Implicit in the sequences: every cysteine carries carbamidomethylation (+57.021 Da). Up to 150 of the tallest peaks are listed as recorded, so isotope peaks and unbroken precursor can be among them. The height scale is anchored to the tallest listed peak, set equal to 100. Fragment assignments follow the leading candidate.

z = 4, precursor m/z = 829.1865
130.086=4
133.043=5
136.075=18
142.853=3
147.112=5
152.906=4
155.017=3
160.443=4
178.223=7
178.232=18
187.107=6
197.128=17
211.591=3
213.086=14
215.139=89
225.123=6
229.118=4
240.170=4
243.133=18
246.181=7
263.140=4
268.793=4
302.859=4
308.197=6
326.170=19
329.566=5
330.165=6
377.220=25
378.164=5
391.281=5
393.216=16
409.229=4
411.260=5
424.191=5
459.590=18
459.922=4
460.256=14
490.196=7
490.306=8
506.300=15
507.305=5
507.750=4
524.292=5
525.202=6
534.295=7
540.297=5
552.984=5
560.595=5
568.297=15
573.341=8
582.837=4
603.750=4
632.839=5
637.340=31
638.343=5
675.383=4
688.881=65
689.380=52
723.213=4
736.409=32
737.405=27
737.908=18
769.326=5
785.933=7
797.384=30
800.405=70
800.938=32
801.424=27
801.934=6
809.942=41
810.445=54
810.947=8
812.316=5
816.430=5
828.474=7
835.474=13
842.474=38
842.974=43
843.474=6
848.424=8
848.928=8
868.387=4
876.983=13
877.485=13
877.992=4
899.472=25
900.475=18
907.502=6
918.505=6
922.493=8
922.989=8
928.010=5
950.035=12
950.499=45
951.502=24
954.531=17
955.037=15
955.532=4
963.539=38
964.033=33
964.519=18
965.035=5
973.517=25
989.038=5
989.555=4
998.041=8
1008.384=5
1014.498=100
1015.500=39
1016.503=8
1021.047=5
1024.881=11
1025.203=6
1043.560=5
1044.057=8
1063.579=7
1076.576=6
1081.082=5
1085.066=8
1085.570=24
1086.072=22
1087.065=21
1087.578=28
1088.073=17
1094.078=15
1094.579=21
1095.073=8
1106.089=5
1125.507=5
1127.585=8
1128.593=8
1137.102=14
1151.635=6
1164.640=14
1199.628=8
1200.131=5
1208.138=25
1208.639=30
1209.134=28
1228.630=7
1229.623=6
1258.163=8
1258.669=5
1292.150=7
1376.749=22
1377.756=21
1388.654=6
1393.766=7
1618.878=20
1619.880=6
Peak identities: 147.11 = y1, 246.18 = y2, 393.22 = y3, 506.30 = y4, 637.34 = y5, 800.41 = y6, 899.47 = y7, 1014.50 = y8, 507.75 = y8++, 1127.59 = y9, 1228.63 = y10, 1388.65 = y11, 848.42 = y14++, 243.13 = b2, 568.30 = b5, 1393.77 = b12, 1618.88 = b14, 809.94 = b14++, 540.30 = b14+++, 963.54 = b17++, 1043.56 = b18++, 1094.08 = b19++, 1208.14 = b21++, 130.09 = y1-NH3, 573.34 = y5-CH4SO, 736.41 = y6-CH4SO, 835.47 = y7-CH4SO, 950.50 = y8-CH4SO, 1063.58 = y9-CH4SO, 816.43 = y14-CH4SO++, 225.12 = b2-H2O, 1376.75 = b12-NH3, 688.88 = b12-NH3++, 800.94 = b14-H2O++, 801.42 = b14-NH3++, 954.53 = b17-H2O++, 1085.07 = b19-H2O++, 1085.57 = b19-NH3++, 1199.63 = b21-NH3++, 215.14 = a2, 213.09 = int PD, 229.12 = int DL, 263.14 = int VY, 308.20 = int PPI, 326.17 = int IPD, 330.17 = int TID, 378.16 = int DVY, 490.20 = int CTID, 133.04 = C(cam) immonium, 136.08 = Y immonium, 507.31 = y4 iso1, 638.34 = y5 iso1, 689.38 = b12-NH3++ iso1, 810.45 = b14++ iso1, 810.95 = b14++ iso2, 848.93 = y14++ iso1, 900.48 = y7 iso1, 951.50 = y8-CH4SO iso1, 955.04 = b17-H2O++ iso1, 955.53 = b17-H2O++ iso2, 964.03 = b17++ iso1, 1015.50 = y8 iso1, 1016.50 = y8 iso2, 1044.06 = b18++ iso1, 1086.07 = b19-NH3++ iso1, 1094.58 = b19++ iso1, 1095.07 = b19++ iso2, 1128.59 = y9 iso1, 1200.13 = b21-NH3++ iso1, 1208.64 = b21++ iso1, 1209.13 = b21++ iso2, 1229.62 = y10 iso1, 1377.76 = b12-NH3 iso1, 1619.88 = b14 iso1
Candidate: EIPDLLEKGERLPQPPICTIDVYMIM[+15.9949]VK - fair, 80%; or EIPDLLEKGERLPQPPICTIDVYM[+15.9949]IMVK - speculative, 15%
The doubt is over which residue is modified.
Source protein: Receptor tyrosine-protein kinase erbB-2 (ERBB2, P04626)
Organism: Homo sapiens
Measured neutral mass: 3312.717 Da

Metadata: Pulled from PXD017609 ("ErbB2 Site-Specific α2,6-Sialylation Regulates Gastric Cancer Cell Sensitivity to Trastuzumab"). The sample analysed here came from Homo sapiens. Recorded for this sample: material: ErbB2 immunoprecipitate, gel band. Proteins were cut into peptides with trypsin. Precursors were fragmented using HCD; instrument: Orbitrap Fusion.